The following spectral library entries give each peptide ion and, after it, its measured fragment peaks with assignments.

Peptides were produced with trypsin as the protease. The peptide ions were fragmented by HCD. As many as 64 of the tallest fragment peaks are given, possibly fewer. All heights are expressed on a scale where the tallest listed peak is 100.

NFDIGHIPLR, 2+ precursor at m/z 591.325
110.071:77 = Imm-H
115.087:10
120.081:100 = Imm-F
129.102:64
130.066:12
130.087:27
136.076:70
141.103:24
143.119:11
147.113:45
157.134:24
158.093:14 = y1-17
159.093:20
169.097:37
169.135:15
171.113:11
171.149:42
173.129:14
175.119:72 = y1
185.128:20
185.166:11
197.129:27
199.108:28
199.145:11
201.124:20
214.156:14
226.120:11
227.102:22
234.124:39 = a2
253.167:10
260.197:15
262.118:33 = b2
268.166:16
284.132:10
288.204:32 = y2
308.172:11 = IGH internal
368.236:16 = y3-17
369.221:12
377.145:18 = b3
385.257:47 = y3
430.244:32
492.762:26
498.343:16 = y4
545.318:10
574.286:12
588.326:12
632.371:11
635.404:16 = y5
692.422:45 = y6
699.406:14
700.408:25
701.411:29
758.423:35
779.445:16
805.512:17 = y7
829.458:22
850.482:19
887.464:22
911.529:11
912.535:12
913.554:10
920.543:33 = y8
942.546:16
984.510:20
Posterior probability: 99%

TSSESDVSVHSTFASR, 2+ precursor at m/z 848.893
110.072:7 = Imm-H
116.071:6
143.083:4
161.093:13 = a2
171.077:14 = b2-18
175.119:21 = y1
189.088:19 = b2
199.073:7 = SE-18 internal
217.082:17 = SE internal
225.764:4
240.098:7
258.109:20 = b3-18
262.152:8 = y2
286.105:9 = SSE-18 internal
304.116:11 = SSE internal
332.110:6 = ESD internal
333.189:8 = y3
369.142:4
387.153:10 = b4-18
401.132:9
403.201:9
405.161:6 = b4
419.143:12 = SESD internal
431.183:4
474.186:5 = b5-18
480.259:12 = y4
496.252:7 = y9^2+
500.197:5
506.174:5
545.788:8 = y10^2+
571.199:7
581.304:14 = y5
589.213:11 = b6-18
607.223:13 = b6
629.290:5
646.816:13 = y12^2+
661.281:5
668.339:56 = y6
702.336:5 = y13-18^2+
706.291:5 = b7
711.341:6 = y13^2+
754.851:15 = y14^2+
775.320:5 = b8-18
787.388:7 = y7-18
788.370:7 = y7-17
798.373:5 = y15^2+
805.397:95 = y7
808.849:6
817.367:51
830.876:4
839.889:7 = precursor-18^2+
840.378:6 = precursor-17^2+
904.466:33 = y8
973.499:7
991.498:100 = y9
991.749:6
1029.451:4 = b10
1090.571:37 = y10
1092.596:4
1205.594:24 = y11
1292.625:35 = y12
1421.667:11 = y13
1459.600:4
1508.700:11 = y14
Posterior probability: 99%

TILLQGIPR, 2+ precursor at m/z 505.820
110.071:8
112.087:3 = Imm-R-17
115.087:2
120.081:17
129.103:12
130.086:6
136.076:9
138.055:2
141.102:2
142.123:4
143.118:4
147.113:8
155.082:2
158.093:3 = y1-17
159.092:2
159.113:6
169.134:2
175.119:18 = y1
185.165:3
186.088:3 = QG internal
186.125:2
187.109:3
187.145:100 = a2
197.129:3 = b2-18
199.181:17 = IL-28 internal
201.124:5
204.134:4
215.139:45 = b2
217.134:3
225.774:2
227.176:6 = IL internal
242.150:5 = LQ internal
245.128:2
246.091:2
255.146:14 = y2-17
260.197:2
272.173:15 = y2
276.666:3
294.182:3
299.172:4 = LQG internal
301.187:8
310.212:2 = b3-18
328.224:11 = b3
332.193:3
342.177:2
385.256:2 = y3
412.257:4 = LLQG internal
442.278:25 = y4
478.268:2
488.260:5
489.247:6
514.297:3
552.321:3
553.310:8 = y5-17
570.337:35 = y5
623.298:4
671.442:2
683.421:38 = y6
694.340:2
765.379:4
778.324:2
785.462:2
796.506:68 = y7
879.406:3
Posterior probability: 99%